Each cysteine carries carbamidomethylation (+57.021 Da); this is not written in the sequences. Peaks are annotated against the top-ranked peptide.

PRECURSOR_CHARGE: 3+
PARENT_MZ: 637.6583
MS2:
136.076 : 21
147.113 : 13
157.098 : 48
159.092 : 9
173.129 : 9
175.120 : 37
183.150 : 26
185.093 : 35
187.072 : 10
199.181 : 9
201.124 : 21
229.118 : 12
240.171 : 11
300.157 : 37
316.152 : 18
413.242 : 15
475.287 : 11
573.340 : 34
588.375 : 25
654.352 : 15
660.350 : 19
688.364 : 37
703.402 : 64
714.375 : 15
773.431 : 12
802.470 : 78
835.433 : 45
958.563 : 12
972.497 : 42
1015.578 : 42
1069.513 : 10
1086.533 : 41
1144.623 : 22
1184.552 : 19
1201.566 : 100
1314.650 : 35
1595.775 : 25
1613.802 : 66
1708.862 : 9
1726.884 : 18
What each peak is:
175.12	y1+ +R
573.34	y5+
688.36	y6+ +D
835.43	y7+ +F
972.50	y8+ +H
1086.53	y9+ +N
1201.57	y10+ +N(+0.98)
1314.65	y11+ +I
714.38	y12++ +L
1613.80	y14+ +GE
1726.88	y15+ +I
185.09	b2+ +SP
1069.51	y9-NH3+
1184.55	y10-NH3+
1595.78	y14-H2O+
1708.86	y15-H2O+
157.10	a2+
187.07	int(GE)
201.12	int(IN(+0.98)-CO)
229.12	int(IN(+0.98))
300.16	int(IGE)
413.24	int(IGEL)
Proposed peptides:
#1 SPIGELIN(+0.98)NHFDGLIDR - 75%
#2 SPIGELINN(+0.98)HFDGLIDR - 25%
Same sequence; the site is what is uncertain.
Organism: Enterobacter cloacae

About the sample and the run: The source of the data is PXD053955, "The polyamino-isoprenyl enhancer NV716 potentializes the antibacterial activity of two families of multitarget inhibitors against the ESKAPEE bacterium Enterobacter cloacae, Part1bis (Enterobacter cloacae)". The sample is from Enterobacter cloacae. The sample: strain: ATCC 23355; material: cell lysate; extract: streptavidin enrichment of click-labelled proteins. Proteins were cut into peptides with trypsin. Run on Q Exactive Plus. Note that fragments of known charge are reported as if singly charged.